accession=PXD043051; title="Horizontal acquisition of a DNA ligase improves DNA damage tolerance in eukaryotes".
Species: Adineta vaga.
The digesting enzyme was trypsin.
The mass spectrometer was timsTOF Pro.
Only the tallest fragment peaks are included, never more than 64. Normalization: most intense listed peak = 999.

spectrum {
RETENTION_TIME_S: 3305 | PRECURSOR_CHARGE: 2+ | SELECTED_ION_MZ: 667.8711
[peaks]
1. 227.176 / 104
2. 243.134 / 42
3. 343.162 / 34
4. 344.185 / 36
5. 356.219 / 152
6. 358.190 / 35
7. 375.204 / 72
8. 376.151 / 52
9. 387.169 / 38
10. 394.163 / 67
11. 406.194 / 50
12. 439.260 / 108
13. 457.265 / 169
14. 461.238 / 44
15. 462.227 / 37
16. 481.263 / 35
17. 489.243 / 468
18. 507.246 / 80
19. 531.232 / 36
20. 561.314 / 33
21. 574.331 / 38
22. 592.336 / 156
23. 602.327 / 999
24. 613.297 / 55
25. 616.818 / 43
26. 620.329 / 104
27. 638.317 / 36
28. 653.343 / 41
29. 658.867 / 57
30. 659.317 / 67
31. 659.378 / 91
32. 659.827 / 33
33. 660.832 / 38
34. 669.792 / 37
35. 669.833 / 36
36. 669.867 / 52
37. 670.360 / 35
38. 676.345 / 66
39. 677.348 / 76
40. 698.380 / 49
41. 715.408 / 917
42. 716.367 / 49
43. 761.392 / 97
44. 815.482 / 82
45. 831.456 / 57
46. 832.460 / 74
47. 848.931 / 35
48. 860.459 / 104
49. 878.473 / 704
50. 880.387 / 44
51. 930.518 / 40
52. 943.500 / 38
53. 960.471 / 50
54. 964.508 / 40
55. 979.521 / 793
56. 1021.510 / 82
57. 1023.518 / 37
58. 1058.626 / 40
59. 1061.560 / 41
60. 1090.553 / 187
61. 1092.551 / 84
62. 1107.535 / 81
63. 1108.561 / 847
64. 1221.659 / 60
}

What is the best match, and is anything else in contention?
LIETYIINEAR
Match confidence: 99%

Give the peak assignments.
227.176: b2, 243.134: int. IE, 344.185: int. IET, 356.219: b3, 375.204: y3, 376.151: int. ETY-H2O, 394.163: int. ETY, 439.260: b4-H2O, 457.265: b4, 481.263: y8-H2O^2, 489.243: y4, 507.246: int. IETY, 592.336: a5, 602.327: y5, 620.329: b5, 658.867: p-H2O^2, 698.380: y6-NH3, 715.408: y6, 860.459: y7-H2O, 878.473: y7, 943.500: b8-NH3, 979.521: y8, 1090.553: y9-H2O, 1108.561: y9, 1221.659: y10

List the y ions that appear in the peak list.
y3, y4, y5, y6, y7, y8, y9 and y10.

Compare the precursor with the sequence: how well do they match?
Using the theoretical m/z of 667.8694, one obtains an error of +2.6 ppm.